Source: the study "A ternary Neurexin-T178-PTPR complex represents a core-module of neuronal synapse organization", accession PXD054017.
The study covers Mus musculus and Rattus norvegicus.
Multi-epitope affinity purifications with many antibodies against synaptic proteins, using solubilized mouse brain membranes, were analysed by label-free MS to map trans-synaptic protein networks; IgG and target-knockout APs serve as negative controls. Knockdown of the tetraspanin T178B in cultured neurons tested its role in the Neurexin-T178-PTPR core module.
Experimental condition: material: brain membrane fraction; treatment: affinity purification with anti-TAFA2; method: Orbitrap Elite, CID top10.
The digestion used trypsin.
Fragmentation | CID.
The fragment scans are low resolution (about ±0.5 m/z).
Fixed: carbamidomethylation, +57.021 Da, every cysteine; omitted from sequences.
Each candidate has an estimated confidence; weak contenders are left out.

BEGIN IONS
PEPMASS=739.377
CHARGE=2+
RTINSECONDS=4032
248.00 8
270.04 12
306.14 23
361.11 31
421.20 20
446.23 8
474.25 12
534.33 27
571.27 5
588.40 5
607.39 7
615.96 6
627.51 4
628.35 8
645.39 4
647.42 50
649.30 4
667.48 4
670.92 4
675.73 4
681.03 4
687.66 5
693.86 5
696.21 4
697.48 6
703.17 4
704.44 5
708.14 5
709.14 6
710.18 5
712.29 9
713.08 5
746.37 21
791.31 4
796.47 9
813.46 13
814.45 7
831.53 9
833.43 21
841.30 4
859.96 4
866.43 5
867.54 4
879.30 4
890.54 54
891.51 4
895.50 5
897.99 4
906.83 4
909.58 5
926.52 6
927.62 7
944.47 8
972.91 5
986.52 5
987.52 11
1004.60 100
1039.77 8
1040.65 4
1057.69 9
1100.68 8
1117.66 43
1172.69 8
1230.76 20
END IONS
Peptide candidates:
1. SCLINGSVLLDMR - very high
Modifications: only the fixed ones
Monoisotopic mass: 1476.7429 Da
Matched intensity: 74%
Bond coverage: 10 of 12
Precursor neutral mass: 1476.739 Da
Fragment annotation: b2 248.00; y2 306.14; b3 361.11; y3 421.20; b4 474.25; y4 534.33; b5-NH3 571.27; b5 588.40; y11²⁺ 615.96; b6-NH3 628.35; b6 645.39; y5 647.42; a7 704.44; y6 746.37; b8-H2O 813.46; b8 831.53; y7 833.43; y8 890.54; y8 M+1 891.51; b9-H2O 926.52; b9 944.47; y9-H2O 986.52; y9-NH3 987.52; y9 1004.60; b10 1057.69; y10-NH3 1100.68; y10 1117.66; b11 1172.69; y11 1230.76